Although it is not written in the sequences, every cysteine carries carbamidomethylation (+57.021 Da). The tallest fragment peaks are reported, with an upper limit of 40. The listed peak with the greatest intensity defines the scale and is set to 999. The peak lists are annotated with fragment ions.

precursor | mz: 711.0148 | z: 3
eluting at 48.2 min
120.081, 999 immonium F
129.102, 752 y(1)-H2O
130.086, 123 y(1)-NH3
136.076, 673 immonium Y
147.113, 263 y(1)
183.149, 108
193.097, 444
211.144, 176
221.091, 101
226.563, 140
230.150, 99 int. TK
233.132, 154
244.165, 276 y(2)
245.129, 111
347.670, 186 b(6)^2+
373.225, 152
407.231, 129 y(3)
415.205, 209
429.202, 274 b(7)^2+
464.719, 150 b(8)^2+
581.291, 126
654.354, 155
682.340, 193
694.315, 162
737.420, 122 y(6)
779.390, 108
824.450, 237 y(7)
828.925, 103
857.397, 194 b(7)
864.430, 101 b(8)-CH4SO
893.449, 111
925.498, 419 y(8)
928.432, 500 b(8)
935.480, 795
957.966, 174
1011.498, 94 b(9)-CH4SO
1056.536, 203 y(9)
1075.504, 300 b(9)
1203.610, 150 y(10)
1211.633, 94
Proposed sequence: M(ox)PVHVNYAFMTSTTKYPK, 99%
Mass error: -2.5 ppm
Share of listed intensity explained: 63%
Backbone bonds with an ion: 10 of 17
Protein match: ABC-type sugar transport system, periplasmic component (Ferpe_0452, H9UAP9)
Organism: Fervidobacterium pennivorans
Order not fixed by the main ion series: M1-N6, T13-K15

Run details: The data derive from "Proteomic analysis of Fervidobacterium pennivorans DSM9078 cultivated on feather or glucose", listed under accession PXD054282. Origin (species): Fervidobacterium pennivorans DSM 9078. Experimental condition: strain: DSM 9078; genome: CP003260. Proteolysis: trypsin. The mass spectrometer used for acquisition was Orbitrap Exploris 480.